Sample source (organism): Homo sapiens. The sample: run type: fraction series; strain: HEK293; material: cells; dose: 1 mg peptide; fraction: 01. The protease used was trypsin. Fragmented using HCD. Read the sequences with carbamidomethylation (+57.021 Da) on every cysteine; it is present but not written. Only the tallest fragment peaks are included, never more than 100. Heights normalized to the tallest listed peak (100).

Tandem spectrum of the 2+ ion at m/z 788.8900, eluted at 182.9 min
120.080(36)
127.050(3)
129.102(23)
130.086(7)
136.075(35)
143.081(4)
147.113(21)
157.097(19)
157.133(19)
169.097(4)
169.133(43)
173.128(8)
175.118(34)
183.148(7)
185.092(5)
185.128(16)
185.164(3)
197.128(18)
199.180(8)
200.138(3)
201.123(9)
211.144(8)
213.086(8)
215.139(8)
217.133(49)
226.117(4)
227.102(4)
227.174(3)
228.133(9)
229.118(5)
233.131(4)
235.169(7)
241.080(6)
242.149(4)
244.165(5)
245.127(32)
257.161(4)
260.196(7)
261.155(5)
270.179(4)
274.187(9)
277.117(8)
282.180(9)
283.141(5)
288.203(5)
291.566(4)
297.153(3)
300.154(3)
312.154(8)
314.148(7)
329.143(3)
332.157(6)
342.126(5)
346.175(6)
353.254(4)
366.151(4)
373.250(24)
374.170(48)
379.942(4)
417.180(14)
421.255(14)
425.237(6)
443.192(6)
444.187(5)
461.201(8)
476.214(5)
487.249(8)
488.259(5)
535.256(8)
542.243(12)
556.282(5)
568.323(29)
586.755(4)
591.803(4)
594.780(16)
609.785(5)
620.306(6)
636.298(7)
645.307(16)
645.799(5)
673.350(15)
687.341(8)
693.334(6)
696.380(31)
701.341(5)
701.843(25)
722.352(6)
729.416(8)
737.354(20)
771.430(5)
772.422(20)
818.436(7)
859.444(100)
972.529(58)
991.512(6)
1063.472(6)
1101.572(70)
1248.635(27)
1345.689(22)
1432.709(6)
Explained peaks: 120.08 immonium F | 136.08 immonium Y | 175.12 y1 | 257.16 y2-17 | 274.19 y2 | 314.15 int. SPF-18 | 329.14 b3 | 332.16 int. SPF | 374.17 int. PFE | 421.26 y3 | 461.20 int. SPFE | 476.21 b4 | 568.32 y4 | 673.35 y10^2 | 696.38 y5 | 859.44 y6 | 972.53 y7 | 1101.57 y8 | 1248.64 y9 | 1345.69 y10
Assignment: (carb)-TSPFELYQFFVR
Reliability: 99%
Modified residues: carbamylation on the N-terminus
Mass error: -4.3 ppm
Bonds covered: 10 of 11
Protein: Tyrosine--tRNA ligase, mitochondrial (YARS2, Q9Y2Z4)
Organism: Homo sapiens
Observed mass: 1575.765 Da
Order not fixed by the main ion series: T1-S2